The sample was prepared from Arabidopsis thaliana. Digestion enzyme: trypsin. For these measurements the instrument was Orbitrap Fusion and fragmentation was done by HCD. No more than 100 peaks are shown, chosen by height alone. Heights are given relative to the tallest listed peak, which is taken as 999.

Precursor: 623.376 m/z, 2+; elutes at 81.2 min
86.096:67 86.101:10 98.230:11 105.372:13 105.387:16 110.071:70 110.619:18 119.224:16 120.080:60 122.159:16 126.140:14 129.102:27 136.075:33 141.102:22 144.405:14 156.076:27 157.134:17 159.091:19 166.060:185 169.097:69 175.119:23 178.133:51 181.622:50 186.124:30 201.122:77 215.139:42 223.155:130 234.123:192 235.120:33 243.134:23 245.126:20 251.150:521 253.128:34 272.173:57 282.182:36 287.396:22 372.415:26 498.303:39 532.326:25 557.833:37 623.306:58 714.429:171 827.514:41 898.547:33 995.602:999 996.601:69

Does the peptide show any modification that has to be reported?
Negative.

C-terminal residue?
It is arginine (R).

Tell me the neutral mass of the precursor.
The expression (m/z − 1.00728) × 2 evaluates to 1244.737 Da.

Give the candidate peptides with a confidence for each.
{"LHPALPFVVPR": "confident"}

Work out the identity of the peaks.
imm(L/I)	86.096
imm(H)	110.071
imm(F)	120.080
internal-PA-CO	141.102
internal-PA	169.097
y1	175.119
a2	223.155
internal-HP	235.120
internal-PF	245.126
b2	251.150
y2	272.173
internal-PAL	282.182
y9^2	498.303
b5	532.326
y6	714.429
y7	827.514
y8	898.547
y9	995.602
y9+i	996.601

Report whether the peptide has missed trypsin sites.
Missed sites: 0.

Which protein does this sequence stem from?
Cytochrome P450 71B2 (CYP71B2, O65788), residues 366 to 376; number of other genes with the same peptide: 3.

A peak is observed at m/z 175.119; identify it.
The peak at m/z 175.119 is the ion y1, which here means the last residue (R), charge 1+.

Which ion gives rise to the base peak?
Identity of m/z 995.602: y9 - the last 9 residues (PALPFVVPR), charge 1+.